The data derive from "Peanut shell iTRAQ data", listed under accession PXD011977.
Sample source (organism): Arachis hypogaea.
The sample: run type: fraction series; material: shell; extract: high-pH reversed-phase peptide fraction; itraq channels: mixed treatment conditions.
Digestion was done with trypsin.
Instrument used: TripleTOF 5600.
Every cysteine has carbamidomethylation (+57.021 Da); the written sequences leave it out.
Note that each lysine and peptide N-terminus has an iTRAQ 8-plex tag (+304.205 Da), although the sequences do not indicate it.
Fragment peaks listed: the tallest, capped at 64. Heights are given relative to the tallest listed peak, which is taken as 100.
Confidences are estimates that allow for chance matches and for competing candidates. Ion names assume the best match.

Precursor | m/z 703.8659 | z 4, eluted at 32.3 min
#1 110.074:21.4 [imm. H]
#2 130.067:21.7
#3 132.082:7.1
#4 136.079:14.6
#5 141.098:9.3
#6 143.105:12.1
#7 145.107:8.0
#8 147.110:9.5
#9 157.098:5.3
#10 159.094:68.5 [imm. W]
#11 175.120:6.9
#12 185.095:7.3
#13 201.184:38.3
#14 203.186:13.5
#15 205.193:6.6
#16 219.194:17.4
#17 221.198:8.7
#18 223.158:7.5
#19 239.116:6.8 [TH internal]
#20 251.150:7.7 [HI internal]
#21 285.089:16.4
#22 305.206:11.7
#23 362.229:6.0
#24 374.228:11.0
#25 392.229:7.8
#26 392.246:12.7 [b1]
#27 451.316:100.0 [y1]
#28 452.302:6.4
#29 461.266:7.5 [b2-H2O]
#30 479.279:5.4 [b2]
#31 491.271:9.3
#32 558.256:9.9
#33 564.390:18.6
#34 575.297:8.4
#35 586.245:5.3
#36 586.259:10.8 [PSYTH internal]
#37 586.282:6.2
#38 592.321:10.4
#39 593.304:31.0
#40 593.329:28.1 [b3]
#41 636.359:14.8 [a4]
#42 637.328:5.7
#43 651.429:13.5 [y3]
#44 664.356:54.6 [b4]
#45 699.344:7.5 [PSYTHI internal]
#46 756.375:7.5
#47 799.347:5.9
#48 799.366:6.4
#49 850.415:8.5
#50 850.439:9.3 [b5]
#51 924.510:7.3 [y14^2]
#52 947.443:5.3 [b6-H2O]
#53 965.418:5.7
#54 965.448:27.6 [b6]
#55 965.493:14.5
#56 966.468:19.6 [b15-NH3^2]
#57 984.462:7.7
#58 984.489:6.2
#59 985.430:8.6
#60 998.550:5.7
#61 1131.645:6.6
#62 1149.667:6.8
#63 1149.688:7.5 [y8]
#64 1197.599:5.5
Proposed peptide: SSNAWDPSYTHIGIDVNSIK - 90%
Calculated monoisotopic mass: 2811.4653 Da
Precursor error: -10.9 ppm
Explained intensity: 49%
Cleavages seen: 9 of 19
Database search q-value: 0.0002
Taxon: Arachis hypogaea